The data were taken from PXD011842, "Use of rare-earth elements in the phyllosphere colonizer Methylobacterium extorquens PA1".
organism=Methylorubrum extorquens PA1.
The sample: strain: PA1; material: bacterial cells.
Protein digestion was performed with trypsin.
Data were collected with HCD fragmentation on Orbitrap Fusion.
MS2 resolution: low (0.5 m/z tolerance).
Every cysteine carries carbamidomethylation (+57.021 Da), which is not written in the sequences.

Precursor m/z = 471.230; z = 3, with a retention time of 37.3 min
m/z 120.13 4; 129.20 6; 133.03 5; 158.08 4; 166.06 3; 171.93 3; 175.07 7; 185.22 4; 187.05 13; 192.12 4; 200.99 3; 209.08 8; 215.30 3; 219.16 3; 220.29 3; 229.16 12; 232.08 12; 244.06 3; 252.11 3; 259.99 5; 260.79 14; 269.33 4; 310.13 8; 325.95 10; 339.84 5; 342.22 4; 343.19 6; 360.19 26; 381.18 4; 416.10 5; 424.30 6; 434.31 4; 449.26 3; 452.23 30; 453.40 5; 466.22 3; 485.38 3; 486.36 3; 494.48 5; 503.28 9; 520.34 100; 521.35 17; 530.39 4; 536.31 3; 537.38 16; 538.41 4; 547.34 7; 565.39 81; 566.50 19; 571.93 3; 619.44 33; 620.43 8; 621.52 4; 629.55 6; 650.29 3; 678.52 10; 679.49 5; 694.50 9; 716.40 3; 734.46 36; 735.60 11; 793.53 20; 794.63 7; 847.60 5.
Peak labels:
- 175.07: y1 +R
- 232.08: y2 +G
- 360.19: y3 +Q
- 520.34: y4 +C
- 260.79: y4^2+
- 619.44: y5 +V
- 734.46: y6 +D
- 847.60: y7 +L
- 209.08: b2 +AH
- 381.18: b4 +GD
- 452.23: b5 +A
- 565.39: b6 +L
- 678.52: b7 +L
- 339.84: b7^2+
- 793.53: b8 +D
- 503.28: y4-NH3
- 434.31: b5-H2O
- 453.40: b5 iso1
- 521.35: y4 iso1
- 566.50: b6 iso1
- 620.43: y5 iso1
- 679.49: b7 iso1
- 735.60: y6 iso1
- 794.63: b8 iso1
Peptide call: AHGDALLDVCQGR
Match probability: 99%
Mods: only the fixed ones
Molecular formula: C57H94N20O20S
Calculated monoisotopic mass: 1410.6674 Da
Backbone bonds with an ion: 10 of 12
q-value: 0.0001
Neutral mass: 1410.668 Da